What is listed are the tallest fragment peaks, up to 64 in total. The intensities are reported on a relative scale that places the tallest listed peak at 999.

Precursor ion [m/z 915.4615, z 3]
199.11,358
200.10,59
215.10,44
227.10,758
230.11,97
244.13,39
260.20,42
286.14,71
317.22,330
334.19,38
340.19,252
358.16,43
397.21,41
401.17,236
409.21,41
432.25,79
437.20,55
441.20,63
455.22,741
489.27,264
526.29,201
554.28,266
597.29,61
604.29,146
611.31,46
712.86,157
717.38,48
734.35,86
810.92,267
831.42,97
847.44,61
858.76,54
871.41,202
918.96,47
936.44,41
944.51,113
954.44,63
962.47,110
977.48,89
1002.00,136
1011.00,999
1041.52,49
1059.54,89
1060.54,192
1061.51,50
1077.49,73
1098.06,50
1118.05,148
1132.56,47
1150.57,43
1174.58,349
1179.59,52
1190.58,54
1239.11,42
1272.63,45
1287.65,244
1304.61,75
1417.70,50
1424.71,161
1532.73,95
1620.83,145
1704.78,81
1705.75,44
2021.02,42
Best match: GIPELDVPSTDPVHLDDINIDGN(+0.98)GLK, almost certain
Elemental formula: C119H190N30O44; Calculated mass: 2743.3552 Da; Precursor mass error: +2.7 ppm; Protein: Juvenile hormone binding protein (brP2095, Q402D4); Species: Bombyx mori; Measured neutral mass: 2743.363 Da; Order taken from the database: G1-I2, T10-D11, P12-V13, L15-D16, L25-K26
Peak annotations: 260.20 (y2); 317.22 (y3); 432.25 (y4); 489.27 (y5); 604.29 (y6); 717.38 (y7); 831.42 (y8); 944.51 (y9); 1059.54 (y10); 1287.65 (y12); 1424.71 (y13); 712.86 (y13^2+); 1620.83 (y15); 810.92 (y15^2+); 918.96 (y17^2+); 962.47 (y18^2+); 1011.00 (y19^2+); 1060.54 (y20^2+); 1118.05 (y21^2+); 1239.11 (y23^2+); 858.76 (y24^3+); 397.21 (b4); 1041.52 (y10-H2O); 1002.00 (y19-H2O^2+); 199.11 (int(PE-CO)); 215.10 (int(DV)); 227.10 (int(PE)); 286.14 (int(PST)); 334.19 (int(PVH)); 340.19 (int(IPE)); 358.16 (int(ELD)); 401.17 (int(PSTD)); 455.22 (int(PELD)); 554.28 (int(PELDV)); 597.29 (int(PSTDPV))

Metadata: The sample under study is from Bombyx mori. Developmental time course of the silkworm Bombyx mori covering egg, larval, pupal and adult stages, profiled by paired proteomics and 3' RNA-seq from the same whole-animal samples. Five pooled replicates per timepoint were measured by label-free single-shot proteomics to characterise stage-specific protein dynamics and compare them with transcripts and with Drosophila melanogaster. Recorded for this sample: material: whole animal; time: pupa, day 3 post-pupation; stage: pupa. The proteins were cleaved with trypsin. Note that the data were acquired on Orbitrap Exploris 480 with HCD fragmentation.